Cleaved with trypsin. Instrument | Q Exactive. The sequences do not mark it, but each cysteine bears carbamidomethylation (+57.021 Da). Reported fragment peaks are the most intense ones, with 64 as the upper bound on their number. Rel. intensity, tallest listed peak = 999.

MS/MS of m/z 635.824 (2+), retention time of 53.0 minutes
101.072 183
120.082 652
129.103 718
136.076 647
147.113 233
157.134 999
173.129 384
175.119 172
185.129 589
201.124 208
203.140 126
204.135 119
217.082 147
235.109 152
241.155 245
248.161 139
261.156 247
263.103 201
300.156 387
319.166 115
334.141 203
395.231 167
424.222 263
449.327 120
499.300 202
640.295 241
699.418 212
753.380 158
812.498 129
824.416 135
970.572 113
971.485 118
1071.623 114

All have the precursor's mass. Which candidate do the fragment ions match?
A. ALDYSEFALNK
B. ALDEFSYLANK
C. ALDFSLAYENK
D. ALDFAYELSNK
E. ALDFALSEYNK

(E)
Compare the matched b and y ions: 5 for A, 5 for B, 6 for C, 7 for D and 9 for E.

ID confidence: confident, 99%
Matched peaks: imm F 120.082, y(1)-H2O 129.103, imm Y 136.076, y(1) 147.113, a(2) 157.134, int LS-CO 173.129, b(2) 185.129, int LS 201.124, int SE 217.082, int DF-CO 235.109, y(2) 261.156, int DF 263.103, b(3) 300.156, int DFA 334.141, y(3) 424.222, y(5) 640.295, y(6) 753.380, y(7) 824.416, y(8) 971.485